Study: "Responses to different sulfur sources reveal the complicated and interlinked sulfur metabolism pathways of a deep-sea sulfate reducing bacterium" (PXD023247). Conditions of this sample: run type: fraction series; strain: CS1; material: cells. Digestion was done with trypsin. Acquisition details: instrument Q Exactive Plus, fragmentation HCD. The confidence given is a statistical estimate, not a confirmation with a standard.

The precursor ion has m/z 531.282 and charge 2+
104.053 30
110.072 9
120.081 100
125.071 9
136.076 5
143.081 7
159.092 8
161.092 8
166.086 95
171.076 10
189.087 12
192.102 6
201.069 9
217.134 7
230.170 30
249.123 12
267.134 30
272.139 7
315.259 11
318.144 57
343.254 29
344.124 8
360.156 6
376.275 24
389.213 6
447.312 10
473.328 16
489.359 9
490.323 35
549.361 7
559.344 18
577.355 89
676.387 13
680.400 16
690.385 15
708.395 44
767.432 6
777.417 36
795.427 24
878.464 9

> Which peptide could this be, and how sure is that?
(tmt)-IFSMSTF
Estimated confidence: 99%

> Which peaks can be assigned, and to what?
m/z 166.086: y1
m/z 267.134: y2
m/z 343.254: b1
m/z 490.323: b2
m/z 577.355: b3
m/z 708.395: b4
m/z 795.427: b5
m/z 249.123: y2-H2O
m/z 559.344: b3-H2O
m/z 690.385: b4-H2O
m/z 777.417: b5-H2O
m/z 878.464: b6-H2O
m/z 315.259: a1
m/z 549.361: a3
m/z 680.400: a4
m/z 767.432: a5
m/z 161.092: internal-ST-CO
m/z 171.076: internal-ST-H2O
m/z 189.087: internal-ST
m/z 104.053: immonium M
m/z 120.081: immonium F
m/z 230.170: intact tag

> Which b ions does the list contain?
b1, b2, b3, b4 and b5.

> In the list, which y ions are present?
y1 and y2.

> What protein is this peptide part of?
Uncharacterized protein (DQK91_02315, A0A6P1ZLU3), residues 7 to 13.

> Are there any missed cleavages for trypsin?
There are none.